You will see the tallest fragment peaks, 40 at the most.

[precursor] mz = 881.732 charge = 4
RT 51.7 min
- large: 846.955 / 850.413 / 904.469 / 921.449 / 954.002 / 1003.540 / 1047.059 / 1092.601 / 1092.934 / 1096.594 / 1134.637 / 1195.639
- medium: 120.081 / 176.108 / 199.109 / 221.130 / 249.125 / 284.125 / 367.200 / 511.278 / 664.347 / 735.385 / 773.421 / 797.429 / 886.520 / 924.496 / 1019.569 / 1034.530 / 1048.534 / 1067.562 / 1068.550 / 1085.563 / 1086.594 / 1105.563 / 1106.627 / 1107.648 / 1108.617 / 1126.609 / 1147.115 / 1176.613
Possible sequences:
1. FTGYSLRVPIPTVSVVDFTAILERDATTEGLR (fairly confident, 90%)
Calculated monoisotopic mass: 3522.8722 Da
Matched intensity: 65%
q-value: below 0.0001
Source protein: Glyceraldehyde-3-phosphate dehydrogenase (gap-1, Q72EL3)
Protein positions: 230-261
Measured neutral mass: 3522.899 Da
Order not fixed by the main ion series: F1-T2, G3-V8, T19-R32
Fragment matches:
| m/z | ion |
|---|---|
| 120.081 | immonium F |
| 199.109 | int(PT) |
| 221.130 | a2 |
| 249.125 | b2 |
| 511.278 | b9^2+ |
| 773.421 | y14^2+ |
| 797.429 | y22^3+ |
| 846.955 | y15^2+ |
| 904.469 | y16^2+ |
| 924.496 | b8 |
| 954.002 | y17^2+ |
| 1003.540 | y18^2+ |
| 1047.059 | y19^2+ |
| 1067.562 | b20-NH3^2+ |
| 1092.601 | y30^3+ |
| 1092.934 | y30^3+ iso1 |
| 1096.594 | y20^2+ |
| 1134.637 | b10 |
| 1147.115 | y21^2+ |
| 1195.639 | y22^2+ |
Probable second peptide in the scan: GTVNLNTNASLPDAVAALADAGLTSMR/3 at m/z 881.79, with y6 664.347, y7 735.385, y8 850.413, y9 921.449, y10 1034.530, b11 1085.563, y12 1176.613

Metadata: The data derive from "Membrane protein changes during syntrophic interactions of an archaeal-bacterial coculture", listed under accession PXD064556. The study's record names Nitratidesulfovibrio vulgaris str. Hildenborough and Methanococcus maripaludis S2. The sample: material: whole cells; medium: CCMA medium, anaerobic, 37 °C; time: stationary phase. The proteins underwent trypsin digestion. Setup: Orbitrap Exploris 480, HCD.